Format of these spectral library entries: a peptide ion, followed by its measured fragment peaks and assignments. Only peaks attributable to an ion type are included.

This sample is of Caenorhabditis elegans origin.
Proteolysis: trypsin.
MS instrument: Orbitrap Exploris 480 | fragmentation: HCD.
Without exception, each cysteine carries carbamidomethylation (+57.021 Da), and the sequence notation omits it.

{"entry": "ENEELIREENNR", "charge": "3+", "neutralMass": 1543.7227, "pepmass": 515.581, "msms": {"175.118": [30, "y1"], "216.098": [7, "a2"], "226.081": [21, "b2-H2O"], "244.092": [8, "b2"], "259.093": [5, "internal EE"], "272.133": [5, "y2-NH3"], "355.122": [8, "b3-H2O"], "400.189": [6, "y6-H2O 2+"], "403.203": [6, "y3"], "409.196": [40, "y6 2+"], "456.734": [5, "y7-H2O 2+"], "457.228": [6, "y7-NH3 2+"], "465.738": [69, "y7 2+"], "484.165": [7, "b4-H2O"], "513.768": [5, "y8-NH3 2+"], "522.280": [100, "y8 2+"], "577.799": [19, "y9-H2O 2+"], "578.294": [13, "y9-NH3 2+"], "586.802": [57, "y9 2+"], "642.320": [23, "y10-H2O 2+"], "651.323": [57, "y10 2+"], "661.283": [11, "y5"], "708.339": [21, "y11 2+"], "800.355": [6, "y6-NH3"]}}
Confidence in the match: 99%

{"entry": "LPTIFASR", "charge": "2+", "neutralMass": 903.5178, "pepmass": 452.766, "msms": {"120.080": [8, "imm. F"], "158.092": [2, "y1-NH3"], "171.112": [18, "internal PT-CO"], "175.119": [7, "y1"], "181.096": [6, "internal PT-H2O"], "183.148": [19, "a2"], "187.143": [11, "internal TI-CO"], "197.128": [4, "internal TI-H2O"], "199.107": [22, "internal PT"], "211.143": [16, "b2"], "215.137": [4, "internal TI"], "245.123": [4, "y2-NH3"], "262.147": [2, "y2"], "294.180": [10, "b3-H2O"], "297.172": [3, "y5 2+"], "312.190": [13, "b3"], "316.158": [3, "y3-NH3"], "333.186": [14, "y3"], "338.688": [3, "y6-H2O 2+"], "387.217": [5, "y7-H2O 2+"], "396.222": [83, "y7 2+"], "407.265": [3, "b4-H2O"], "463.232": [3, "y4-NH3"], "480.254": [62, "y4"], "593.337": [47, "y5"], "694.385": [100, "y6"], "791.437": [36, "y7"]}}
Confidence in the match: 99%

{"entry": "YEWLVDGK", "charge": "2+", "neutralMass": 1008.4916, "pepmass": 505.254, "msms": {"129.102": [26, "y1-H2O"], "130.086": [14, "y1-NH3"], "136.075": [100, "imm. Y"], "147.113": [14, "y1"], "159.091": [21, "imm. W"], "186.123": [13, "y2-H2O"], "204.133": [25, "y2"], "265.117": [47, "a2"], "293.114": [18, "b2"], "319.160": [25, "y3"], "418.231": [27, "y4"], "531.313": [22, "y5"], "717.390": [40, "y6"], "846.434": [14, "y7"]}}
Confidence in the match: 99%

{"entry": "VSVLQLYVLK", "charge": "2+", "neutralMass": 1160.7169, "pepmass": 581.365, "msms": {"129.101": [13, "y1-H2O"], "130.085": [11, "y1-NH3"], "147.112": [34, "y1"], "159.112": [69, "a2"], "169.096": [12, "b2-H2O"], "185.164": [22, "internal VL-CO"], "187.107": [75, "b2"], "213.160": [15, "internal VL"], "242.149": [28, "internal LQ"], "260.195": [20, "y2"], "268.164": [68, "b3-H2O"], "277.155": [9, "internal LY"], "286.176": [13, "b3"], "359.266": [21, "y3"], "376.222": [10, "internal LYV"], "405.210": [8, "internal QLY"], "438.782": [8, "y7 2+"], "454.301": [7, "internal VLQL"], "504.277": [8, "internal QLYV"], "522.327": [30, "y4"], "635.411": [37, "y5"], "746.441": [16, "y6-NH3"], "763.466": [70, "y6"], "876.548": [100, "y7"], "975.620": [46, "y8"], "1062.649": [55, "y9"]}}
Confidence in the match: 99%

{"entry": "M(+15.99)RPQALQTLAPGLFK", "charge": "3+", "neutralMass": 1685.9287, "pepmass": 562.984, "msms": {"120.080": [43, "imm. F"], "129.102": [40, "y1-H2O"], "130.086": [13, "y1-NH3"], "147.112": [29, "y1"], "187.143": [30, "internal TL-CO"], "215.137": [14, "internal TL"], "265.130": [17, "b4 2+"], "268.164": [19, "internal PGL"], "281.170": [10, "y5 2+"], "294.180": [30, "y2"], "300.648": [39, "b5 2+"], "339.202": [12, "internal LAPG"], "343.193": [14, "internal LQT"], "357.191": [10, "b6 2+"], "462.739": [22, "b8-H2O 2+"], "463.231": [11, "b8-NH3 2+"], "471.741": [11, "b8 2+"], "478.779": [9, "y9-H2O 2+"], "529.253": [25, "b4"], "561.337": [78, "y5"], "572.293": [18, "a5"], "600.286": [100, "b5"], "632.373": [54, "y6"], "649.373": [12, "b6-CH4SO"], "713.372": [52, "b6"], "745.459": [27, "y7"], "841.427": [16, "b7"], "846.507": [40, "y8"], "924.470": [10, "b8-H2O"], "942.484": [9, "b8"], "957.547": [14, "y9-NH3"], "974.567": [14, "y9"]}}
Confidence in the match: 99%